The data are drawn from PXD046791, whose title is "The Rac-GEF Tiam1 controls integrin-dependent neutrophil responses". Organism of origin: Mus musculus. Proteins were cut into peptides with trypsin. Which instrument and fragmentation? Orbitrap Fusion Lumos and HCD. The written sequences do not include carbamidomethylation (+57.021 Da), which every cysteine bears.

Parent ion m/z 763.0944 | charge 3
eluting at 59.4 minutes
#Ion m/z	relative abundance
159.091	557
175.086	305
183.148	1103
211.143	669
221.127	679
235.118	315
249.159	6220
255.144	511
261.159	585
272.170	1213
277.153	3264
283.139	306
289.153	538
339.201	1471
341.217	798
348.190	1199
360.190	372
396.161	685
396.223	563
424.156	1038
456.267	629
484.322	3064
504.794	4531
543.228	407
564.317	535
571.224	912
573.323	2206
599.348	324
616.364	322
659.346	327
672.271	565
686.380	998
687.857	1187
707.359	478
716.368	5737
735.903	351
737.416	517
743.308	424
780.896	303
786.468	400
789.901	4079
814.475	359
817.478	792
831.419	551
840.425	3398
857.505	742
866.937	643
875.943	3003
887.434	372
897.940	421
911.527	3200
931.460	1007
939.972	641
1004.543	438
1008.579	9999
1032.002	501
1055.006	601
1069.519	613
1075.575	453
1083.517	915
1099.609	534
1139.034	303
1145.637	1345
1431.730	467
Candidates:
1) KLTPITYPQGLAM[+15.9949]AKEIGAVK[+42.0106] [40%]
Peak assignments: 341.22 [y3-H2O+]; 735.90 [y14++]; 786.47 [y7+]; 817.48 [b7+]; 857.51 [y8+]; 1004.54 [y9+]; 1075.58 [y10+]; 1099.61 [b10+]